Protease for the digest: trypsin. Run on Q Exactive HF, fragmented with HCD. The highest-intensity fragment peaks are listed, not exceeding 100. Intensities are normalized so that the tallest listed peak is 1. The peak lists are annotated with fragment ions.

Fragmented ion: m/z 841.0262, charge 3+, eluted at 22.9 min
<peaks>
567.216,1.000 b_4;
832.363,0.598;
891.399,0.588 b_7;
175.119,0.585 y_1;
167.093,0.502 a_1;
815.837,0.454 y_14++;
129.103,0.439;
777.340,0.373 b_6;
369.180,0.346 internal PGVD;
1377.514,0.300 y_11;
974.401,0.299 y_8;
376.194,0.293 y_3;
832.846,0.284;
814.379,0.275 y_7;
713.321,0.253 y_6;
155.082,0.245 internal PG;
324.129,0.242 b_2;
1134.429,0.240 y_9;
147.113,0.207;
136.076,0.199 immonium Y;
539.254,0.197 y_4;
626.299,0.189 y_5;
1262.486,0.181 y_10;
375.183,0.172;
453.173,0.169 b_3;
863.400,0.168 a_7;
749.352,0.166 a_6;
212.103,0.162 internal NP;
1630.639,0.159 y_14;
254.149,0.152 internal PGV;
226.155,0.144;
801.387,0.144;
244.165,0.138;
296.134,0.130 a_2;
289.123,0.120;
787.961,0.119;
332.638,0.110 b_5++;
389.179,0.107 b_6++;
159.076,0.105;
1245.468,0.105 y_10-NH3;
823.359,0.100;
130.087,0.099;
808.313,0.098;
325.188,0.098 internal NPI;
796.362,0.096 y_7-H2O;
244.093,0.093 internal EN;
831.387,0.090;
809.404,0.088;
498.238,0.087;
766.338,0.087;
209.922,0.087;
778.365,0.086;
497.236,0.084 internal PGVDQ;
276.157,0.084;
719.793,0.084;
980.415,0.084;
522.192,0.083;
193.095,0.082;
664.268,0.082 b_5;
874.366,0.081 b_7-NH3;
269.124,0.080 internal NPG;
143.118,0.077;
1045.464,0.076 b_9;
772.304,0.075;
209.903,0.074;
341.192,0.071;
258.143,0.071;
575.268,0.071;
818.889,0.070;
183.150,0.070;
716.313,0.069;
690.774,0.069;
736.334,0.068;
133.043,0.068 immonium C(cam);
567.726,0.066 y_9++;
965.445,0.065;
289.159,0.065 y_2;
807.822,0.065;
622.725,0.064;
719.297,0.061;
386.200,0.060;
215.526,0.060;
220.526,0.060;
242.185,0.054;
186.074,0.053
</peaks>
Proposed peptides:
* H(cam)EENPINPGVDQC(cam)C(cam)TSSYSNR: unlikely
* (cam)-HEENPINPGVDQC(cam)C(cam)TSSYSNR: unlikely
* HE(cam)ENPINPGVDQC(cam)C(cam)TSSYSNR: unlikely
Too few site-determining ions to place the modification firmly.
Neutral mass: 2520.057 Da